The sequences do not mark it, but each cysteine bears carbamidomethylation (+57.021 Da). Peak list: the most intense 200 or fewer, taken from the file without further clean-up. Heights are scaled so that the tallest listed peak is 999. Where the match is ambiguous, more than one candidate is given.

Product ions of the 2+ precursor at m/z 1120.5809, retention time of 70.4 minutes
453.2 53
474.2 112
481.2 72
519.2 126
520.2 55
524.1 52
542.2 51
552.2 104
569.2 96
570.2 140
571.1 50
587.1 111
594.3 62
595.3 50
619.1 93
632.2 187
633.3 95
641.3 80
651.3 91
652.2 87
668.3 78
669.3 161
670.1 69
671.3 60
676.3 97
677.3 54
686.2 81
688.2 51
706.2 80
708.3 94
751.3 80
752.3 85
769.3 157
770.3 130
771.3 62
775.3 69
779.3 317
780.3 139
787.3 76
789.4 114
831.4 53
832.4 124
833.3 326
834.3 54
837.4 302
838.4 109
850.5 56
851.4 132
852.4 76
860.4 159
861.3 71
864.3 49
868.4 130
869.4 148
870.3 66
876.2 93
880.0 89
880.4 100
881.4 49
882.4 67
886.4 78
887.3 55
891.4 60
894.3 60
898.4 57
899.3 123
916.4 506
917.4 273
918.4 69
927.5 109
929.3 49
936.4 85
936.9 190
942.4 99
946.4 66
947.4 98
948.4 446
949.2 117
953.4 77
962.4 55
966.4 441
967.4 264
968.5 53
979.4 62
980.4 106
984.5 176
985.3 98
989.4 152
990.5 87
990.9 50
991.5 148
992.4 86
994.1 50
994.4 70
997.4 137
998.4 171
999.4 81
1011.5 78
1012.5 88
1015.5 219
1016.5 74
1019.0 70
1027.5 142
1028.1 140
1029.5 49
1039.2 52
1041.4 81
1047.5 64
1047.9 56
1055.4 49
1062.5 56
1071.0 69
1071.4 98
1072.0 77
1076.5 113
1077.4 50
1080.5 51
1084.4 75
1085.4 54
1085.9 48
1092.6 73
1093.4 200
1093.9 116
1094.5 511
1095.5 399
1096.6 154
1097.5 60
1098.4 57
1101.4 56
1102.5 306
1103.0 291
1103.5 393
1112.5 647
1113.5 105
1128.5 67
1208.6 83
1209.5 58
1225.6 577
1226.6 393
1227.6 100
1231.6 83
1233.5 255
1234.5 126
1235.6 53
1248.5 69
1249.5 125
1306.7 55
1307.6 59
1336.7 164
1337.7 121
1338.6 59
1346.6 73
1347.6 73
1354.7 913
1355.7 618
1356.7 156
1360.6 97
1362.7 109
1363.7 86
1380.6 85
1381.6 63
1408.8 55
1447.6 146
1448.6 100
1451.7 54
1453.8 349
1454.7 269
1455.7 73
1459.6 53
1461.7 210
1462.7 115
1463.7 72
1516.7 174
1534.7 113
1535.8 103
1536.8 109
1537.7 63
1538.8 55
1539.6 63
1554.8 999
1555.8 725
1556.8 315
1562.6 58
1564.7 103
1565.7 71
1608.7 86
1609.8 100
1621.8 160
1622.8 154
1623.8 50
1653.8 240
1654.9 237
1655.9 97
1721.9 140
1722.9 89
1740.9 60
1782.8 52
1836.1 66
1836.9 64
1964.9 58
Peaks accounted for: y4 = 519.2 | y4 M+1 = 520.2 | b6-H2O = 569.2 | b6-NH3 = 570.2 | b6-NH3 M+1 = 571.1 | b6 = 587.1 | y5 = 632.2 | y5 M+1 = 633.3 | b7-H2O = 668.3 | b7-NH3 = 669.3 | b7-NH3 M+1 = 670.1 | b7 = 686.2 | b8-H2O = 769.3 | y6 = 779.3 | y6 M+1 = 780.3 | b8 = 787.3 | b9-H2O = 868.4 | b9-NH3 = 869.4 | b9-NH3 M+1 = 870.3 | b9 = 886.4 | b9 M+1 = 887.3 | y15^2+ = 891.4 | y7-H2O = 898.4 | y7 = 916.4 | y7 M+1 = 917.4 | b10-H2O = 997.4 | b10-NH3 or y8-NH3 = 998.4 | y8 or b10 = 1015.5 | y18^2+ = 1027.5 | y19^2+ = 1071.0 | y9-H2O = 1094.5 | y9-H2O M+1 = 1095.5 | y9 = 1112.5 | y9 M+1 = 1113.5 | b11 = 1128.5 | b12-NH3 or y10-NH3 = 1208.6 | y10 = 1225.6 | y10 M+1 = 1226.6 | b13-H2O = 1306.7 | b13-NH3 = 1307.6 | y11 = 1354.7 | y11 M+1 = 1355.7 | y12 = 1453.8 | y12 M+1 = 1454.7 | b14 = 1461.7 | b14 M+1 = 1462.7 | y13-H2O = 1536.8 | y13 = 1554.8 | y13 M+1 = 1555.8 | b15 = 1608.7 | b15 M+1 = 1609.8 | y14 = 1653.8 | y14 M+1 = 1654.9 | b16 = 1721.9 | b16 M+1 = 1722.9 | b17 = 1836.1 | b17 M+1 = 1836.9 | b18 = 1964.9
Leading candidate: VSGNTQVTVEIPVHFINEEK, 99%
Modifications: none | Molecular formula: C99H158N26O33 | Calculated monoisotopic mass: 2239.1485 Da | Precursor mass error: -0.5 ppm | Share of listed intensity explained: 46% | Bond coverage: 15 of 19 | Measured neutral mass: 2239.147 Da | Order not shown by the fragments: G3-T5, P12-V13, E19-K20

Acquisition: The sample analysed here came from Rhizobium cf. leguminosarum. The study examines how Rhizobium leguminosarum metabolises sulfoquinovose by comparing whole-cell proteomes of cultures grown with and without sulfoquinovose. Five biological replicates per growth condition were analysed by label-free quantification. Recorded for this sample: material: whole cell lysate; treatment: sulfoquinovose. Cleaved with trypsin. MS/MS on LTQ Orbitrap Elite, fragmentation by CID. Fragment masses are of low resolution, good to about 0.5 m/z.